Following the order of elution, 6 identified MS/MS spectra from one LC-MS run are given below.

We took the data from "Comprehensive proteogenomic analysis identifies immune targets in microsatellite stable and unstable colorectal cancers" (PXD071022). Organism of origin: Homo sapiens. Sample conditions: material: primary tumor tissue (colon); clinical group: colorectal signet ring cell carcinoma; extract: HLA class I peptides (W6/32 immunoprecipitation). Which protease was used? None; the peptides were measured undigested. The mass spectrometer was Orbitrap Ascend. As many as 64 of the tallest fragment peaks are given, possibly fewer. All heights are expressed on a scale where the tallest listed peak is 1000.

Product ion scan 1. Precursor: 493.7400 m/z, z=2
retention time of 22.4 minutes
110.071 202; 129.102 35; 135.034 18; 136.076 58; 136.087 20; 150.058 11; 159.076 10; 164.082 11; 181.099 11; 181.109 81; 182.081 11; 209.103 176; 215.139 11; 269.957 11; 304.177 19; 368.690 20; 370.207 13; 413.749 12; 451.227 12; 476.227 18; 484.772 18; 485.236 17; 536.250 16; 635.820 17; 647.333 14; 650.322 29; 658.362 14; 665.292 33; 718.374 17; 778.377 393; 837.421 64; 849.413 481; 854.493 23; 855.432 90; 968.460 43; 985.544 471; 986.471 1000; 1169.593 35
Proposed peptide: HALERETM, confident
Theoretical neutral mass: 985.4651 Da
Source protein: tRNA wybutosine-synthesizing protein 3 homolog (TYW3, Q6IPR3)
Explained peaks: {"150.06": "y(1)", "536.25": "y(4)", "665.29": "y(5)", "778.38": "y(6)", "849.41": "y(7)", "209.10": "b(2)", "451.23": "b(4)", "368.69": "b(6)^2", "837.42": "b(7)", "304.18": "b(3)-H2O", "181.11": "a(2)", "986.47": "parent", "110.07": "immonium H"}

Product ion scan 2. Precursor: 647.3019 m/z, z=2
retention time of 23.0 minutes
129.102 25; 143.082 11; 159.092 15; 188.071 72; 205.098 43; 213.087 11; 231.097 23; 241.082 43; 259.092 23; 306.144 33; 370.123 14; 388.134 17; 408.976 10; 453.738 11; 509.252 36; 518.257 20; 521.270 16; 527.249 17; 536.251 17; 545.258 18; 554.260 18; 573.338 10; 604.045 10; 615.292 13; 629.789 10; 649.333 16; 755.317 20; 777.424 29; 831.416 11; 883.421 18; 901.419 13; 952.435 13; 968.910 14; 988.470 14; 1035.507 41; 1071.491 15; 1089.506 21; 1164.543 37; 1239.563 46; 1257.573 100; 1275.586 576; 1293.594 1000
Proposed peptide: EEEEKQKSTW, confident
Theoretical neutral mass: 1292.5885 Da
Source protein: Nucleolar protein 10 (NOL10, Q9BSC4)
Explained peaks: {"205.10": "y(1)", "306.14": "y(2)", "521.27": "y(4)", "649.33": "y(5)", "777.42": "y(6)", "453.74": "y(7)^2", "1035.51": "y(8)", "518.26": "y(8)^2", "1164.54": "y(9)", "259.09": "b(2)", "388.13": "b(3)", "901.42": "b(7)", "988.47": "b(8)", "1089.51": "b(9)", "545.26": "b(9)^2", "509.25": "y(8)-H2O^2", "241.08": "b(2)-H2O", "370.12": "b(3)-H2O", "755.32": "b(6)-H2O", "883.42": "b(7)-H2O", "1071.49": "b(9)-H2O", "536.25": "b(9)-H2O^2", "231.10": "a(2)", "1293.59": "parent", "159.09": "immonium W"}

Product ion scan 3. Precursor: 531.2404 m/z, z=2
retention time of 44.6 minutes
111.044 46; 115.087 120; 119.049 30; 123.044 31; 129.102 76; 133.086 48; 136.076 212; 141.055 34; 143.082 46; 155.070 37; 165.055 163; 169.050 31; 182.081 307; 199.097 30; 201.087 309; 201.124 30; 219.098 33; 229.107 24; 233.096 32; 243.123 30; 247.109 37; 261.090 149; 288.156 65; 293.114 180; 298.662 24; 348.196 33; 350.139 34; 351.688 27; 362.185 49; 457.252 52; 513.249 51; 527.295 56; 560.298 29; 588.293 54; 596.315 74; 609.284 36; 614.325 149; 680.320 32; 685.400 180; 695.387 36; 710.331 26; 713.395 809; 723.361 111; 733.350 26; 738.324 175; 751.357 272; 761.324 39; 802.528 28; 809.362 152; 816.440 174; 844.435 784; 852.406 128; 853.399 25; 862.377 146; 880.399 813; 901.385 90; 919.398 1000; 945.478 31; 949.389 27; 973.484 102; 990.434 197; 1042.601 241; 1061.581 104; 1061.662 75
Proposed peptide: AAGTRMYEY, confident
Theoretical neutral mass: 1060.4648 Da
Source protein: Structural maintenance of chromosomes protein 2 (SMC2, O95347)
Explained peaks: {"182.08": "y(1)", "761.32": "y(5)", "862.38": "y(6)", "919.40": "y(7)", "990.43": "y(8)", "143.08": "b(2)", "457.25": "b(5)", "588.29": "b(6)", "751.36": "b(7)", "880.40": "b(8)", "293.11": "y(2)-H2O", "901.39": "y(7)-H2O", "733.35": "b(7)-H2O", "115.09": "a(2)", "560.30": "a(6)", "723.36": "a(7)", "852.41": "a(8)", "136.08": "immonium Y"}

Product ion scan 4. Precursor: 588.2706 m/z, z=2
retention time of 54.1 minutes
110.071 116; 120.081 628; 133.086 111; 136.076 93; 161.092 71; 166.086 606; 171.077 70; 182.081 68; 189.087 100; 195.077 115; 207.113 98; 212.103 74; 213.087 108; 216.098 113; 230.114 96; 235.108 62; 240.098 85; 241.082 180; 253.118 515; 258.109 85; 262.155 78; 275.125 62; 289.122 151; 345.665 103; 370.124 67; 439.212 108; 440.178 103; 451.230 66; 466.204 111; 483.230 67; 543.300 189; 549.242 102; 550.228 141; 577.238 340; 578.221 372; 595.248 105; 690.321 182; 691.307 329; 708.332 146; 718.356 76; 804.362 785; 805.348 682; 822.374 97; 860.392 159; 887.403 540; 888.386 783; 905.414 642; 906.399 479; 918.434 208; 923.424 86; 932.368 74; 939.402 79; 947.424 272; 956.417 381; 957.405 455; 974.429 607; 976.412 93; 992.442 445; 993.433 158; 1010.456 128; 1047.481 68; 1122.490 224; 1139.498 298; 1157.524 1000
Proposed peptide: QEEAHLNTSF, confident
Theoretical neutral mass: 1174.5255 Da
Explained peaks: {"166.09": "y(1)", "253.12": "y(2)", "718.36": "y(6)", "918.43": "y(8)", "1047.48": "y(9)", "258.11": "b(2)", "595.25": "b(5)", "708.33": "b(6)", "822.37": "b(7)", "923.42": "b(8)", "1010.46": "b(9)", "235.11": "y(2)-H2O", "240.10": "b(2)-H2O", "241.08": "b(2)-NH3", "370.12": "b(3)-NH3", "440.18": "b(4)-H2O", "577.24": "b(5)-H2O", "578.22": "b(5)-NH3", "289.12": "b(5)-H2O^2", "690.32": "b(6)-H2O", "691.31": "b(6)-NH3", "345.67": "b(6)-H2O^2", "804.36": "b(7)-H2O", "805.35": "b(7)-NH3", "905.41": "b(8)-H2O", "906.40": "b(8)-NH3", "992.44": "b(9)-H2O", "993.43": "b(9)-NH3", "230.11": "a(2)", "161.09": "internal TS-CO", "171.08": "internal TS-H2O", "189.09": "internal TS", "216.10": "internal NT", "451.23": "internal EAHL", "110.07": "immonium H", "120.08": "immonium F"}

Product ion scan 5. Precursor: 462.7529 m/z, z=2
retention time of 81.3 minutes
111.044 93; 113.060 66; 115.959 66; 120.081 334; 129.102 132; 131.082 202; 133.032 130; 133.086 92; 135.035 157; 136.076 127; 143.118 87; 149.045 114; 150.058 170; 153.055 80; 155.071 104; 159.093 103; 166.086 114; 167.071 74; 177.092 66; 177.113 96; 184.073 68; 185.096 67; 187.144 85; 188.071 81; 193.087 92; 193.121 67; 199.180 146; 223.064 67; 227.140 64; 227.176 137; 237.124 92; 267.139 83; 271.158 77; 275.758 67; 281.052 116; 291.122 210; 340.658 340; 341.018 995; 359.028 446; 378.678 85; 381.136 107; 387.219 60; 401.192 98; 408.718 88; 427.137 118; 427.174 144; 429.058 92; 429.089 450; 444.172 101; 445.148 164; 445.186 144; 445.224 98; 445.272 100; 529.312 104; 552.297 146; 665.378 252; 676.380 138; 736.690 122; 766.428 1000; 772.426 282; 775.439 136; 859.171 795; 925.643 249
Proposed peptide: SATIRFVM, confident
Theoretical neutral mass: 923.4899 Da
Source protein: Tether containing UBX domain for GLUT4 (ASPSCR1, Q9BZE9)
Explained peaks: {"150.06": "y(1)", "552.30": "y(4)", "665.38": "y(5)", "766.43": "y(6)", "529.31": "b(5)", "676.38": "b(6)", "775.44": "b(7)", "131.08": "a(2)", "120.08": "immonium F"}

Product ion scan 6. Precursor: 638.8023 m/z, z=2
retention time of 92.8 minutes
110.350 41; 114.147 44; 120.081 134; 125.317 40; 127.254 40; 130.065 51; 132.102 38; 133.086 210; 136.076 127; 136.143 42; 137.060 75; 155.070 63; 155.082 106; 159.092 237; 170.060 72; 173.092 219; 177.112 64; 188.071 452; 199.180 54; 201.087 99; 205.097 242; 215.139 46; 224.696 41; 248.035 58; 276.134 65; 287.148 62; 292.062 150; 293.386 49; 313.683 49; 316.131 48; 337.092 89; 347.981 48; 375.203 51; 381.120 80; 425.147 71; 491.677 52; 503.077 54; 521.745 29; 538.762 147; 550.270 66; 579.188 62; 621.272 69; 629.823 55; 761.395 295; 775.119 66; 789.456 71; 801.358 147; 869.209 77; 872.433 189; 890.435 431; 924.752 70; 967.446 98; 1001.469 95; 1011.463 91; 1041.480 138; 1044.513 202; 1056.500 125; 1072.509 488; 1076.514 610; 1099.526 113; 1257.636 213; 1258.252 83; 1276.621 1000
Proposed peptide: AEWEERISAW, confident
Theoretical neutral mass: 1275.5884 Da
Source protein: Non-lysosomal glucosylceramidase (GBA2, Q9HCG7)
Explained peaks: {"205.10": "y(1)", "276.13": "y(2)", "761.40": "y(6)", "890.44": "y(7)", "1076.51": "y(8)", "538.76": "y(8)^2", "201.09": "b(2)", "801.36": "b(6)", "1001.47": "b(8)", "1072.51": "b(9)", "872.43": "y(7)-H2O", "173.09": "a(2)", "1044.51": "a(9)", "159.09": "immonium W"}